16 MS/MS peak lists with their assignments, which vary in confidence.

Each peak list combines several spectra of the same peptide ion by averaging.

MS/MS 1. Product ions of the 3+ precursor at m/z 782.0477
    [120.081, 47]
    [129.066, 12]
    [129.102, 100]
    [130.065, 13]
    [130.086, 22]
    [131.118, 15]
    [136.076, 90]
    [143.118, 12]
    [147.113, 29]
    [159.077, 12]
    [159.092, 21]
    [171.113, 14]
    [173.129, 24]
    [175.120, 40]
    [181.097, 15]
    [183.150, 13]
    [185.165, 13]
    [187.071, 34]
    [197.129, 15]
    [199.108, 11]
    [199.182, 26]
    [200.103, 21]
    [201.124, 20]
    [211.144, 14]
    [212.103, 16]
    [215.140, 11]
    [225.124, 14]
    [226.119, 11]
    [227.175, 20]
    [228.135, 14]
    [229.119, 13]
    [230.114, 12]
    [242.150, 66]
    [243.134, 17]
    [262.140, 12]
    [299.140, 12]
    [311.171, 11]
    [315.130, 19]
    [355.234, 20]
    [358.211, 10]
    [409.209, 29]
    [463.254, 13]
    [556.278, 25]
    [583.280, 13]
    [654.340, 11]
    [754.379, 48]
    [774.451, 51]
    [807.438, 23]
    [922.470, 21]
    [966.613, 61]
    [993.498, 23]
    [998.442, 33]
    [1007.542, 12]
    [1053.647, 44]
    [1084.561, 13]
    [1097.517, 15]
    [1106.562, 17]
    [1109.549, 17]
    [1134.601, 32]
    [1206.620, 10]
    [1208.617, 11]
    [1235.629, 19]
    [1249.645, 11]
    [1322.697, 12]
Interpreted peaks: 120.08 (Imm-F); 129.10 (y1-H2O); 130.09 (y1-NH3); 136.08 (Imm-Y); 147.11 (y1); 159.09 (Imm-W); 211.14 (b2-NH3); 262.14 (y2); 409.21 (y3); 556.28 (y4); 754.38 (y6); 998.44 (y8); 1084.56 (b8); 1097.52 (y9)
Peptide call: VKQWHLEYYVDEPTFFDK (prob. 90%)
Chemical formula: C113H154N24O31
Monoisotopic mass: 2343.1212 Da
Share of listed intensity explained: 34%
Protein: Protease 4 (sppA, P08395)

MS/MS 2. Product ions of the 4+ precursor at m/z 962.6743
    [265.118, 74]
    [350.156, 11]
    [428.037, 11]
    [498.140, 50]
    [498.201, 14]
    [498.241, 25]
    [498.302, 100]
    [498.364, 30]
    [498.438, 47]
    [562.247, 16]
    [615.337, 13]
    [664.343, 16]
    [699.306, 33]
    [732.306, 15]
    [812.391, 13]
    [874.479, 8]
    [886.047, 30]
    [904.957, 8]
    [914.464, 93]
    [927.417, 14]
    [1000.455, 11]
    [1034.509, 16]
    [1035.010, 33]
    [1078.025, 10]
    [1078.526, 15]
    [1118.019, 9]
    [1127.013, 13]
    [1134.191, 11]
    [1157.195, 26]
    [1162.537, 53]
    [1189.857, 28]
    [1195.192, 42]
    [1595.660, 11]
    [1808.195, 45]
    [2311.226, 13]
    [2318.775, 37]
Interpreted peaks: 265.12 (b2); 350.16 (y6^2+); 562.25 (y5); 664.34 (b6); 699.31 (y6); 732.31 (b13-NH3^2+); 812.39 (y7); 874.48 (b8); 927.42 (y8); 1034.51 (b9); 1078.03 (y19-H3PO4^2+); 1078.53 (y19-H3PO4^2+ 13C); 1127.01 (y19^2+); 1195.19 (y31^3+); 1595.66 (b14)
Peptide call: TYSGVRPLC[Carbamidomethyl]DDESDSPQAITRDYT[Phospho]LDIHDENGK (prob. 35%) or TYSGVRPLC[Carbamidomethyl]DDESDS[Phospho]PQAITRDYTLDIHDENGK (prob. 30%) or TYSGVRPLC[Carbamidomethyl]DDESDSPQAIT[Phospho]RDYTLDIHDENGK (prob. 15%) or TYSGVRPLC[Carbamidomethyl]DDESDSPQAITRDY[Phospho]TLDIHDENGK (prob. 10%)
Same sequence; the site is what is uncertain.
Protein: Aerobic glycerol-3-phosphate dehydrogenase (glpD, P13035)

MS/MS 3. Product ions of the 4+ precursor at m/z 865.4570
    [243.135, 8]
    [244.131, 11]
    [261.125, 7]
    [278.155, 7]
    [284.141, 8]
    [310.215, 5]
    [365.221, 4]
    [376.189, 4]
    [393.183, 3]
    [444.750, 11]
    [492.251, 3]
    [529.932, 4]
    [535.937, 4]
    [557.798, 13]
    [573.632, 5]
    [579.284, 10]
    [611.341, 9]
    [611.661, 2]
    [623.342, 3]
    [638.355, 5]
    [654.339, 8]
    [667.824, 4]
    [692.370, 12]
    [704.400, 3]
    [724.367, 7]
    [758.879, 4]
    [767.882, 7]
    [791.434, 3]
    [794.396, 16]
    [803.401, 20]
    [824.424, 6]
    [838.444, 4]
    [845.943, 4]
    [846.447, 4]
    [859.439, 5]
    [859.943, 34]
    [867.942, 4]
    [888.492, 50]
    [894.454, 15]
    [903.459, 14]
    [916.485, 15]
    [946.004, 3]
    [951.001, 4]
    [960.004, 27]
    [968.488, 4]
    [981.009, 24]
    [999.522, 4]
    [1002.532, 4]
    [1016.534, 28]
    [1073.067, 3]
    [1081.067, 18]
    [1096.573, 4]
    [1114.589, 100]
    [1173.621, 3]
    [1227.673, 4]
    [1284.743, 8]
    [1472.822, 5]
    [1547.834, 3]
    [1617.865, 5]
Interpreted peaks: 243.14 (internal LE); 261.13 (y2-NH3); 278.16 (y2); 284.14 (internal PW); 310.22 (internal PVL); 393.18 (y3); 444.75 (y8^2+); 492.25 (y4); 557.80 (y10^2+); 579.28 (y5); 611.34 (internal PVLSVD); 623.34 (internal PEPVLS); 692.37 (y6); 758.88 (b13-H2O^2+); 767.88 (b13^2+); 791.43 (y7); 824.42 (b14^2+); 867.94 (b15^2+); 888.49 (y8); 894.45 (b16-H2O^2+); 903.46 (b16^2+); 951.00 (b17-H2O^2+); 960.00 (b17^2+); 999.52 (y9-H2O); 1081.07 (b19^2+); 1096.57 (y10-H2O); 1114.59 (y10); 1227.67 (y11)
Peptide call: TVPWMPSEREHLALSALLEALPEPVLSVDMK (prob. 99%)
Chemical formula: C156H252N38O46S2
Monoisotopic mass: 3457.7989 Da
Share of listed intensity explained: 59%
Protein: HTH-type transcriptional regulatory protein TyrR (tyrR, P07604)

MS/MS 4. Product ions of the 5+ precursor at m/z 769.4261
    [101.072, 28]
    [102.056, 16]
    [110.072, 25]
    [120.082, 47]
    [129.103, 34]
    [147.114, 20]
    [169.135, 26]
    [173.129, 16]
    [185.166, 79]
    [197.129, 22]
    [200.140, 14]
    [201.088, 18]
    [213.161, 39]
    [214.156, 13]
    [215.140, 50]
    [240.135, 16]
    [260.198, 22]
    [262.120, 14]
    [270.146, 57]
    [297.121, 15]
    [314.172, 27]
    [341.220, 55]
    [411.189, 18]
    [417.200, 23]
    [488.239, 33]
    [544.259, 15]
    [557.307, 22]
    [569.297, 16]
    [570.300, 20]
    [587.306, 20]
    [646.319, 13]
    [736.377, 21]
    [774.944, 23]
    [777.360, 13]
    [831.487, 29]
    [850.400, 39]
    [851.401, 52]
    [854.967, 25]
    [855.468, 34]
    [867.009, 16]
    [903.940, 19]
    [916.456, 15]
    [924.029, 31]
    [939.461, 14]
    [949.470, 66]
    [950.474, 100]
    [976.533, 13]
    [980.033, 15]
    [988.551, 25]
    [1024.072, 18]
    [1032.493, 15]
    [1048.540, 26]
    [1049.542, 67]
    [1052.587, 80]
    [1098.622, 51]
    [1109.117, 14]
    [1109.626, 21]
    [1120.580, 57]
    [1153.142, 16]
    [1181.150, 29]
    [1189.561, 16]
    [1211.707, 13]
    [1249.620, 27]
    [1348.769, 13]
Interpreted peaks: 101.07 (Imm-Q); 102.06 (Imm-E); 110.07 (Imm-H); 120.08 (Imm-F); 129.10 (y1-H2O); 147.11 (y1); 185.17 (a2); 213.16 (b2); 260.20 (y2); 341.22 (b3); 774.94 (y13^2+); 831.49 (y14^2+); 867.01 (y15^2+); 924.03 (y16^2+); 980.03 (y17-NH3^2+); 988.55 (y17^2+); 1024.07 (y18^2+); 1052.59 (y19^2+); 1098.62 (y9); 1109.12 (y20^2+); 1109.63 (y20^2+ 13C); 1181.15 (y22^2+); 1211.71 (y10); 1348.77 (y11)
Peptide call: VIQLGEKPGSVFNIGSLGAENALSLHLPNKQELELK (prob. 90%)
Chemical formula: C172H284N46O53
Monoisotopic mass: 3842.0942 Da
Share of listed intensity explained: 40%

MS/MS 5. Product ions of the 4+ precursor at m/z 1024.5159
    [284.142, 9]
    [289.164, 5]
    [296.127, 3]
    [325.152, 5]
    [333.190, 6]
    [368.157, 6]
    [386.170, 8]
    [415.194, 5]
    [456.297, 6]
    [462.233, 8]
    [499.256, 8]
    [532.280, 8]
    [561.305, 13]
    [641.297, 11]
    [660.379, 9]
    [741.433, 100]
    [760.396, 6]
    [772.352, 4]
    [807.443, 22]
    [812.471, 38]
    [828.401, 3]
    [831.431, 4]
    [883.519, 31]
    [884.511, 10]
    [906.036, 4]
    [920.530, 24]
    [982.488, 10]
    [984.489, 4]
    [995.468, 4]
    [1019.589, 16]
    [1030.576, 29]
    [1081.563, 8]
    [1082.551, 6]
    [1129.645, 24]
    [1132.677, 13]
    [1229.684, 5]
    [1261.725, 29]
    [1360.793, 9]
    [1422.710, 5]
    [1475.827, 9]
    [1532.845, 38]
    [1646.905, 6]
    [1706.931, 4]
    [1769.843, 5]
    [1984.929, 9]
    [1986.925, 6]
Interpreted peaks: 284.14 (internal PW); 456.30 (y4); 532.28 (b5); 641.30 (internal PWLED); 741.43 (y7); 812.47 (y8); 828.40 (b15^2+); 831.43 (b8); 1030.58 (y10); 1129.65 (y11); 1984.93 (b18)
Peptide call: VDIGFIEGPC[Carbamidomethyl]HSTEIISEPWLEDELVVFAAPTSPLAR (prob. 90%)
Chemical formula: C186H284N44O58S
Monoisotopic mass: 4094.0347 Da
Share of listed intensity explained: 41%
Protein: Uncharacterized HTH-type transcriptional regulator YeiE (yeiE, P0ACR4)

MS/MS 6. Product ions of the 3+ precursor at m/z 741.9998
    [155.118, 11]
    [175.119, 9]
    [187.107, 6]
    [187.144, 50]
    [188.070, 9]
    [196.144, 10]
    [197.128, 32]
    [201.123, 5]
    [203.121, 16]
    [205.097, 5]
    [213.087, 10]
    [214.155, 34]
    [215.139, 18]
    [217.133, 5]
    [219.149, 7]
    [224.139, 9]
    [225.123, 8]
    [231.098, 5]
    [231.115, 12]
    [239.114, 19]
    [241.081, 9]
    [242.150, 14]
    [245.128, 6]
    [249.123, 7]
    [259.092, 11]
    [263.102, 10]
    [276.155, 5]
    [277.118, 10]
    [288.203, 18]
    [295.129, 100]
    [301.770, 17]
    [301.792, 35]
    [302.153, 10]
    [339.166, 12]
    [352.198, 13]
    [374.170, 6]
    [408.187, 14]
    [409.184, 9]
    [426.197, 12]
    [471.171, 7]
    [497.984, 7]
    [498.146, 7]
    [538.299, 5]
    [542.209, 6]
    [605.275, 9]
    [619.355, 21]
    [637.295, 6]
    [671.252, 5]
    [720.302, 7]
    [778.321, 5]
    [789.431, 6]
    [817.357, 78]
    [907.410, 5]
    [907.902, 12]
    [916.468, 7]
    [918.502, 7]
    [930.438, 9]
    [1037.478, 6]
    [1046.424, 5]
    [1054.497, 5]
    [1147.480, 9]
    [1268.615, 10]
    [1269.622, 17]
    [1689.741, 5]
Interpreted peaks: 203.12 (a2); 231.12 (b2); 276.16 (y2); 302.15 (b3); 409.18 (y7^2+); 605.28 (y5); 720.30 (y6); 817.36 (y7); 930.44 (y8)
Peptide call: VMALEEEFDTEIPDEEAEK (prob. 90%)
Chemical formula: C95H146N20O39S
Monoisotopic mass: 2222.9777 Da
Share of listed intensity explained: 18%
Protein: Acyl carrier protein (acpP, P0A6A8)

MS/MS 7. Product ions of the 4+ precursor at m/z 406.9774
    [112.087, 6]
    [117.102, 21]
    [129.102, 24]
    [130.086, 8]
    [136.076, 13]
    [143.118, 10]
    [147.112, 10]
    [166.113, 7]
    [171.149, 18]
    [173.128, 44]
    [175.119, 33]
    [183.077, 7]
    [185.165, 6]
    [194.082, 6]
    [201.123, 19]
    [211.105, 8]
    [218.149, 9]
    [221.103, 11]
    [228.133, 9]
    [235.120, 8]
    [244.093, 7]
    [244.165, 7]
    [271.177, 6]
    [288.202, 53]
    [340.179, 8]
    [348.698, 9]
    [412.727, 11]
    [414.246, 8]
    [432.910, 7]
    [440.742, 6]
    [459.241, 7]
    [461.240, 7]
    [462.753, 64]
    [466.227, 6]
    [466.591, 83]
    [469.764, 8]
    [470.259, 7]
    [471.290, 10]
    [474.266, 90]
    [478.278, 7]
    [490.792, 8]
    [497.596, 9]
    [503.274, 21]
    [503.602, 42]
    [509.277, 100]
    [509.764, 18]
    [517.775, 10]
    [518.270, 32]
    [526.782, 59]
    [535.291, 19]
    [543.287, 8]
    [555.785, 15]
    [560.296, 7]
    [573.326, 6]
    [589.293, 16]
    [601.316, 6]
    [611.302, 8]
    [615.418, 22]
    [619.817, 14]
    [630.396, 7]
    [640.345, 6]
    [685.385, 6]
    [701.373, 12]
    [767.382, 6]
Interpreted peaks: 112.09 (Imm-R-NH3); 175.12 (y1); 211.11 (b2-NH3); 228.13 (b2); 271.18 (y2-NH3); 288.20 (y2); 432.91 (y11^3+); 466.59 (y12^3+); 474.27 (y4); 509.28 (y13^3+); 526.78 (y9-NH3^2+); 535.29 (y9^2+); 589.29 (y5); 640.35 (y11-NH3^2+)
Peptide call: VQTARPNRIN[Deamidated]GEIR (prob. 95%)
Chemical formula: C67H117N25O22
Monoisotopic mass: 1623.8805 Da
Share of listed intensity explained: 43%
Protein: Translation initiation factor IF-3 (infC, P0A707)

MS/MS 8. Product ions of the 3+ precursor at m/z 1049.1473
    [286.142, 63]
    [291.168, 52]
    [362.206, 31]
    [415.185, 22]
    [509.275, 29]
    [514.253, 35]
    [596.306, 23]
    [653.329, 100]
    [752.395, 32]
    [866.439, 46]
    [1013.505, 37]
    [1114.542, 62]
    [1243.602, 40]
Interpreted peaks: 286.14 (b3); 291.17 (y3); 362.21 (y4); 415.19 (internal ADLD); 509.28 (y5); 514.25 (b5); 596.31 (y6); 653.33 (y7); 752.40 (y8); 866.44 (y9); 1013.51 (y10); 1243.60 (y12)
Peptide call: VADLDPSFHDLTEADFQ[Deamidated]ETFNVGSFASGK (prob. 90%)
Chemical formula: C140H201N33O50
Monoisotopic mass: 3144.4200 Da
Share of listed intensity explained: 89%
Protein: 2-oxoglutarate dehydrogenase E1 component (sucA, P0AFG3)

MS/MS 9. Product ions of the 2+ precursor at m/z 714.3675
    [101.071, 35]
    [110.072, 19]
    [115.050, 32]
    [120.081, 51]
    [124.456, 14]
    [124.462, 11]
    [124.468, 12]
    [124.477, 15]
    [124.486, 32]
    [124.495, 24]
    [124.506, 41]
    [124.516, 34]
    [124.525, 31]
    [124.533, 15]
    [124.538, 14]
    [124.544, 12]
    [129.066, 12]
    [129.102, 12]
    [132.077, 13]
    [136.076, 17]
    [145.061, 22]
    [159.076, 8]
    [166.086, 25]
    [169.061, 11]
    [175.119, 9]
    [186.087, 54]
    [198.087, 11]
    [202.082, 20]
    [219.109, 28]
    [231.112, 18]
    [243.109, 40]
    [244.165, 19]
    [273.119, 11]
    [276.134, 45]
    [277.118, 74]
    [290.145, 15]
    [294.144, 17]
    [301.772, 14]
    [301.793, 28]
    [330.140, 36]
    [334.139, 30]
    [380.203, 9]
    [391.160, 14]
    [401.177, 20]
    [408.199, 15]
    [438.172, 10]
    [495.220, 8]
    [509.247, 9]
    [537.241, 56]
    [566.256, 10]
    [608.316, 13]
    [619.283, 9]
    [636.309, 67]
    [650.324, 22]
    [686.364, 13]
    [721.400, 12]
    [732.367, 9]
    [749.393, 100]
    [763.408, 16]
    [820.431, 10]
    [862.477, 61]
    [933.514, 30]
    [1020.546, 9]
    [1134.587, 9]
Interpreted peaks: 101.07 (Imm-Q); 110.07 (Imm-H); 115.05 (internal GG); 120.08 (Imm-F); 145.06 (internal SG); 159.08 (internal AS); 166.09 (y1); 186.09 (internal GQ); 202.08 (internal SGG); 243.11 (internal GGQ); 273.12 (internal ASGG); 276.13 (y2-H2O); 277.12 (y2-NH3); 294.14 (y2); 330.14 (internal SGGQ); 334.14 (y3-NH3); 380.20 (a4); 408.20 (b4); 438.17 (internal NGHE); 495.22 (y5); 509.25 (a5); 537.24 (b5); 566.26 (y6); 608.32 (a6); 619.28 (b6-NH3); 636.31 (b6); 721.40 (a7); 732.37 (b7-NH3); 749.39 (b7); 862.48 (b8); 933.51 (b9); 1020.55 (b10); 1134.59 (b12)
Peptide call: VNGHEVLIASGGQF (prob. 99%)
Chemical formula: C63H98N18O20
Monoisotopic mass: 1426.7205 Da
Share of listed intensity explained: 63%

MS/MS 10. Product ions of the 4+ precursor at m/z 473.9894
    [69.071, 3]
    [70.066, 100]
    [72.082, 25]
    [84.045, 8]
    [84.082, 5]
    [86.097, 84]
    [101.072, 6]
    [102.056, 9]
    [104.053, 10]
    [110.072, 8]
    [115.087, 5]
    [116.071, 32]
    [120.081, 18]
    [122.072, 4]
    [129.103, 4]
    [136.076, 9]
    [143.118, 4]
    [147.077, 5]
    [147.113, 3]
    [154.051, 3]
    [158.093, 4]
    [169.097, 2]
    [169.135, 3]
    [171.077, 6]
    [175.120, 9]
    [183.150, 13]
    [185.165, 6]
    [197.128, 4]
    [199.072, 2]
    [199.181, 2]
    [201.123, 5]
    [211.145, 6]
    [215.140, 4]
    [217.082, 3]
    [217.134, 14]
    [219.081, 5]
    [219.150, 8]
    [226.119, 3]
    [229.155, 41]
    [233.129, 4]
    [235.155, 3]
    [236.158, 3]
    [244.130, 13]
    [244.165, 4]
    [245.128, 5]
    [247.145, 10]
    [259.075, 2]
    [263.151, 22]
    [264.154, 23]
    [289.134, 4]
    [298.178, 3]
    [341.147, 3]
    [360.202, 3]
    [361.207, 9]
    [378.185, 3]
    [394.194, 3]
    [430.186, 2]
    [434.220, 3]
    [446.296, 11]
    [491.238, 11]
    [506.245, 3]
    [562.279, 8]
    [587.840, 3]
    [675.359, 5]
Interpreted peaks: 70.07 (Imm-P); 72.08 (Imm-V); 84.05 (Imm-E-H2O); 86.10 (Imm-L/I); 101.07 (Imm-Q); 102.06 (Imm-E); 104.05 (Imm-M); 120.08 (Imm-F); 158.09 (y1-NH3); 169.10 (internal PA); 175.12 (y1); 199.07 (internal SE-H2O); 217.08 (internal SE); 219.15 (a2); 226.12 (internal QP); 247.15 (b2); 289.13 (y2-NH3); 378.19 (b3); 434.22 (y4); 491.24 (y5); 506.25 (b4); 562.28 (y6); 675.36 (y7)
Peptide call: VFMQPASEGTGIIAGGAMR (prob. 90%)
Chemical formula: C81H133N23O25S2
Monoisotopic mass: 1891.9284 Da
Share of listed intensity explained: 52%
Protein: Small ribosomal subunit protein uS5 (rpsE, P0A7W1)

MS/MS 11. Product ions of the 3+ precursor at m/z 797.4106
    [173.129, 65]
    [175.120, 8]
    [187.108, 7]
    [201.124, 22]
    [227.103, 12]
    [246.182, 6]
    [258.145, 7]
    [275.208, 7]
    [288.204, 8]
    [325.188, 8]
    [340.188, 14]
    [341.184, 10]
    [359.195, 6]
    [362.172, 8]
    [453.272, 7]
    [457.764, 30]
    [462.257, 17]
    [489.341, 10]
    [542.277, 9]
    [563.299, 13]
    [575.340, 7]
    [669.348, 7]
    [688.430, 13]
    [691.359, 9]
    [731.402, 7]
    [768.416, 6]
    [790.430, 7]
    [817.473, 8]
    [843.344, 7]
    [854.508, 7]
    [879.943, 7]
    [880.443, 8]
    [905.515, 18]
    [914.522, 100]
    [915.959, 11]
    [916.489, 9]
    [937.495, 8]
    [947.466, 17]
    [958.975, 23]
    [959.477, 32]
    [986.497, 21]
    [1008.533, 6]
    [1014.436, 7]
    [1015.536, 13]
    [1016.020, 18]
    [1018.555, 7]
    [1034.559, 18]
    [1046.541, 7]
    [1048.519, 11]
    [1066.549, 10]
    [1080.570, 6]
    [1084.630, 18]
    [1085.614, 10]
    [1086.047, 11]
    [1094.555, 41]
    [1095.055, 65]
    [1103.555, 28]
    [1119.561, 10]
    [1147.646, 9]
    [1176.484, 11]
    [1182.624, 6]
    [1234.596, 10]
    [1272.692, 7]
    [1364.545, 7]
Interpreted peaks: 175.12 (y1); 288.20 (y2); 563.30 (y5); 986.50 (b9); 1182.62 (b11)
Peptide call: VPGTQFQLDPVQAAFN[Deamidated]IGAM[Oxidation]IR (prob. 50%) or VPGTQFQLDPVQ[Deamidated]AAFNIGAM[Oxidation]IR (prob. 40%)
Same sequence; the site is what is uncertain.
Protein: 2-methylcitrate dehydratase (prpD, P77243)

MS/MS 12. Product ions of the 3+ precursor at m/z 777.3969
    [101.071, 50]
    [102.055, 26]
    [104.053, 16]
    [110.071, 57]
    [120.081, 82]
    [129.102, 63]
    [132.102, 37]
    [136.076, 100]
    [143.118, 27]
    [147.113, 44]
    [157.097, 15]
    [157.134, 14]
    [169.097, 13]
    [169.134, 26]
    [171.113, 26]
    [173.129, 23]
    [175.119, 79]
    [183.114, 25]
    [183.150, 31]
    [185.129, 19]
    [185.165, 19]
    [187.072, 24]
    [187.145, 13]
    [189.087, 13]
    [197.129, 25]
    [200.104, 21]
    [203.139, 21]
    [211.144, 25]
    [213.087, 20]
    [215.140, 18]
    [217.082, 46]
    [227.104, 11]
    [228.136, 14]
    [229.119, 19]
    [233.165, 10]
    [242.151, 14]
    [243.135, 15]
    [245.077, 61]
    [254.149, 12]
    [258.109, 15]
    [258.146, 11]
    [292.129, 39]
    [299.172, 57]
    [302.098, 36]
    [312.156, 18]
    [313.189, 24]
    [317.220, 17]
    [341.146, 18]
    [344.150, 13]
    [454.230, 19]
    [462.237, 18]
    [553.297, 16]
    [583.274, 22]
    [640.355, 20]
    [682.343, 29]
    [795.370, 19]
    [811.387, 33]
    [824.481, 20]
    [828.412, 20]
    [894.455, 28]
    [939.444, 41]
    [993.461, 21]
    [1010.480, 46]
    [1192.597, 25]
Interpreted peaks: 101.07 (Imm-Q); 102.06 (Imm-E); 132.10 (y1); 136.08 (Imm-Y); 169.13 (a2); 185.13 (y2-H2O); 197.13 (b2); 203.14 (y2); 302.10 (internal GED); 313.19 (y3-H2O); 341.15 (internal PEN); 454.23 (internal PENL); 553.30 (b5); 583.27 (internal PENLE); 682.34 (b6); 811.39 (b7); 939.44 (b8); 993.46 (b9-NH3); 1010.48 (b9); 1192.60 (b11-H2O)
Peptide call: VPENLEEQAISLVGEDLYQAL (prob. 90%)
Chemical formula: C103H164N24O37
Monoisotopic mass: 2329.1689 Da
Share of listed intensity explained: 35%
Protein: UDP-galactopyranose mutase (glf, P37747)

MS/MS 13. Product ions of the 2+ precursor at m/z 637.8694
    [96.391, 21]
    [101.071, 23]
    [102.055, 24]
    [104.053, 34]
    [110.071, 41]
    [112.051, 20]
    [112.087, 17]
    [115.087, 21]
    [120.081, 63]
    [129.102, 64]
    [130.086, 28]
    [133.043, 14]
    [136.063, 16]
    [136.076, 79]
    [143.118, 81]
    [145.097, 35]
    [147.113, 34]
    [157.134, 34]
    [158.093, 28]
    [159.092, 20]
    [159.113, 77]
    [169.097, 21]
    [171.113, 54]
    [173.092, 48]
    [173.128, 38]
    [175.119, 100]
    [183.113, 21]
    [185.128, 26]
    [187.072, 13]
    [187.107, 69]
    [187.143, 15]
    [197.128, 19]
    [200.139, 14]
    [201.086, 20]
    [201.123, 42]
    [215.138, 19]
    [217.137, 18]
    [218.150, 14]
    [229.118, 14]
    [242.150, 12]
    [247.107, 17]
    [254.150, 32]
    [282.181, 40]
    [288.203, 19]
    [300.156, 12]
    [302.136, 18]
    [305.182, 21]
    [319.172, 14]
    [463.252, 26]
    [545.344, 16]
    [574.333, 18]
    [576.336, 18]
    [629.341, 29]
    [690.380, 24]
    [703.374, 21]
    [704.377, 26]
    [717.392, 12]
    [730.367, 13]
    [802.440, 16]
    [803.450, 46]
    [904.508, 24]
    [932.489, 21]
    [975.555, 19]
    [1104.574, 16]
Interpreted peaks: 129.10 (y1-H2O); 130.09 (y1-NH3); 147.11 (y1); 159.11 (a2); 169.10 (b2-H2O); 187.11 (b2); 200.14 (y2-H2O); 201.12 (y2-NH3); 218.15 (y2); 282.18 (b3-H2O); 305.18 (y3); 463.25 (y5); 576.34 (y6); 690.38 (y7); 904.51 (y9); 975.56 (y10)
Peptide call: VSLATLNLGTSAK (prob. 99%)
Chemical formula: C55H99N15O19
Monoisotopic mass: 1273.7242 Da
Share of listed intensity explained: 29%

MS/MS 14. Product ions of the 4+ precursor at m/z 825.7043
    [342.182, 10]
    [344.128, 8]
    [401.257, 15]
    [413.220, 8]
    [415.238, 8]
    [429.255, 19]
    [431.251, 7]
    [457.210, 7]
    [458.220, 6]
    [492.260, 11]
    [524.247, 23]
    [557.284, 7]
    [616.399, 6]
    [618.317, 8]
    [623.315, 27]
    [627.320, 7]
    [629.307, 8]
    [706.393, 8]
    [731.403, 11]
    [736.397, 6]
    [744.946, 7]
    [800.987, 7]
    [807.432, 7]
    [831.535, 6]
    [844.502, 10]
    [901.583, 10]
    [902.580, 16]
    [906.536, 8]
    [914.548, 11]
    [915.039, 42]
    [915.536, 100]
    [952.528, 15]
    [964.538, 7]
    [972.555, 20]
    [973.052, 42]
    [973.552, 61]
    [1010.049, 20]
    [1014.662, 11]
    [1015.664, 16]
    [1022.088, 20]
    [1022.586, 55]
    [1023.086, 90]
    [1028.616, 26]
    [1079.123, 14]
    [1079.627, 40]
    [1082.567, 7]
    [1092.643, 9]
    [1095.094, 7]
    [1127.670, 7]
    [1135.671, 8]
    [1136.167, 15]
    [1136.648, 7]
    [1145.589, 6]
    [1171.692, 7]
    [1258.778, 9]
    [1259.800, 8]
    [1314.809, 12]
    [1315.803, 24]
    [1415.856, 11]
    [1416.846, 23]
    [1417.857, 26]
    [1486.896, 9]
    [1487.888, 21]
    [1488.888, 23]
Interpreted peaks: 616.40 (y5); 901.58 (y8); 914.55 (y18^2+); 1014.66 (y9); 1145.59 (b10); 1314.81 (y13); 1415.86 (y14); 1486.90 (y15)
Peptide call: VSNIDERM[Oxidation]ALIVDPMLATGGSVIATIDLLKK (prob. 85%)
Chemical formula: C144H251N37O46S2
Monoisotopic mass: 3298.7880 Da
Share of listed intensity explained: 7%
Protein: Uracil phosphoribosyltransferase (upp, P0A8F0)

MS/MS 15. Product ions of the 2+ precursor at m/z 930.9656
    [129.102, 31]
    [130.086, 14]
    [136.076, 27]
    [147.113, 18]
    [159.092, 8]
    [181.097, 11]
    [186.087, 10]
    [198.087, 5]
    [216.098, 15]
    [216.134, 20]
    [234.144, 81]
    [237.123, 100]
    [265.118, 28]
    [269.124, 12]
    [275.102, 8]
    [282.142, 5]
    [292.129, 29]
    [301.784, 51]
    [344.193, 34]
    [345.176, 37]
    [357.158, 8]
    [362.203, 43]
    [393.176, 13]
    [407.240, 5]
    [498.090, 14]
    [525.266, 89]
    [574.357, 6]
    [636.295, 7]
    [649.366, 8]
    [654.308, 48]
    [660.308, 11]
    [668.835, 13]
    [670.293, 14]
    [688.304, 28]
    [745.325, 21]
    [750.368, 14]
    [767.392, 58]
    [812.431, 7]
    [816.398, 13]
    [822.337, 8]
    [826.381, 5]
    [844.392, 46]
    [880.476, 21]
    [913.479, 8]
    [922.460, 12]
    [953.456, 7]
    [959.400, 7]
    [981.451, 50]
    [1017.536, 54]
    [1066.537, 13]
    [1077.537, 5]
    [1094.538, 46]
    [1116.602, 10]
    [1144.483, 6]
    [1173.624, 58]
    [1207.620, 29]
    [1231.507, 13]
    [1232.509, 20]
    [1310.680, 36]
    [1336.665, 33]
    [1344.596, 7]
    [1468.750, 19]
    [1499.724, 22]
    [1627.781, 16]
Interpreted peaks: 129.10 (y1-H2O); 130.09 (y1-NH3); 136.08 (Imm-Y); 147.11 (y1); 186.09 (internal QG); 198.09 (internal QS-H2O); 216.10 (internal QS); 216.13 (y2-H2O); 234.14 (y2); 237.12 (a2); 265.12 (b2); 292.13 (internal YQ); 344.19 (y3-H2O); 345.18 (y3-NH3); 362.20 (y3); 393.18 (b3); 407.24 (internal GVHI); 525.27 (y4); 636.30 (y5-H2O); 654.31 (y5); 660.31 (a6); 668.84 (b12^2+); 670.29 (b6-H2O); 688.30 (b6); 745.33 (b7); 750.37 (b13^2+); 767.39 (y6); 816.40 (a8); 826.38 (b8-H2O); 844.39 (b8); 880.48 (y7); 953.46 (a9); 981.45 (b9); 1017.54 (y8); 1066.54 (a10); 1094.54 (b10); 1116.60 (y9); 1173.62 (y10); 1207.62 (b11); 1310.68 (y11); 1336.67 (b12); 1468.75 (y13); 1499.72 (b13); 1627.78 (b14)
Peptide call: TYQGTHGVHILEYQSK (prob. 99%)
Chemical formula: C83H125N23O26
Monoisotopic mass: 1859.9166 Da
Share of listed intensity explained: 85%
Protein: Uncharacterized protein YagK (yagK, P77657)

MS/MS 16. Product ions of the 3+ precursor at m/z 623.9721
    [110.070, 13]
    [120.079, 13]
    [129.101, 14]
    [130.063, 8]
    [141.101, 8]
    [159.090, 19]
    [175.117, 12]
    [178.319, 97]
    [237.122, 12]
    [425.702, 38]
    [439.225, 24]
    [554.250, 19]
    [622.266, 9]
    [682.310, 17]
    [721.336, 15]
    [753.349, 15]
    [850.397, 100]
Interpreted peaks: 159.09 (Imm-W); 175.12 (y1); 237.12 (a2); 425.70 (y7^2+); 439.23 (y3); 554.25 (y4); 622.27 (b5); 682.31 (y5); 721.34 (b6); 753.35 (y6); 850.40 (y7)
Peptide call: TYDLEVWIPAQN[Deamidated]TYR (prob. 99%)
Chemical formula: C86H124N20O27
Monoisotopic mass: 1868.8945 Da
Share of listed intensity explained: 65%
Protein: Serine--tRNA ligase (serS, P0A8L1)

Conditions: The origin of the sample is Escherichia coli. Fragment ions were generated by HCD.